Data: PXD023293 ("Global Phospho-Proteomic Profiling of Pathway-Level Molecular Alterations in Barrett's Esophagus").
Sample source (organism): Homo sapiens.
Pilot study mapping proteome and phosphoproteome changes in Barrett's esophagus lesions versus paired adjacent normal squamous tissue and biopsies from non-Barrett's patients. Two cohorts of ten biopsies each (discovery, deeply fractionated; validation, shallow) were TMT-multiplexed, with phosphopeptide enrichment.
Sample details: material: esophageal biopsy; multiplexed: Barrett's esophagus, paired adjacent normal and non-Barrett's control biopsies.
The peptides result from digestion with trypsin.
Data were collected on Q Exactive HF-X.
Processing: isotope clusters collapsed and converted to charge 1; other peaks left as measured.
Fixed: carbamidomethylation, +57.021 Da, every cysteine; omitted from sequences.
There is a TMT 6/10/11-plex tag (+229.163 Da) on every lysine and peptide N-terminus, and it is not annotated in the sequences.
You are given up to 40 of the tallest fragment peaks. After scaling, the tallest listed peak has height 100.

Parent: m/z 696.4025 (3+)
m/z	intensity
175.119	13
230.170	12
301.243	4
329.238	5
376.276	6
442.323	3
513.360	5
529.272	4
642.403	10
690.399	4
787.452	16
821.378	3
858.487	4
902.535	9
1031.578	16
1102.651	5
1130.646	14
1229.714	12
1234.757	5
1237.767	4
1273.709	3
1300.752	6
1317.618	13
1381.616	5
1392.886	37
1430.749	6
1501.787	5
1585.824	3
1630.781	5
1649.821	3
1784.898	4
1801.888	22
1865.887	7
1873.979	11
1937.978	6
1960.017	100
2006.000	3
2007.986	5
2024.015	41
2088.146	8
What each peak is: {"376.276": "y1 +K", "690.399": "y4 +GQE", "787.452": "y5 +P", "858.487": "y6 +A", "902.535": "b4", "1031.578": "b5 +E", "1130.646": "b6 +V", "1229.714": "b7 +V", "1300.752": "b8 +A", "1102.651": "a6", "230.170": "intact tag"}
Sequence: EKADEVVAPGQEK (99%)
Explained intensity: 23%
Cleavages seen: 7 of 12
Order not fixed by the main ion series: E1-D4, G10-E12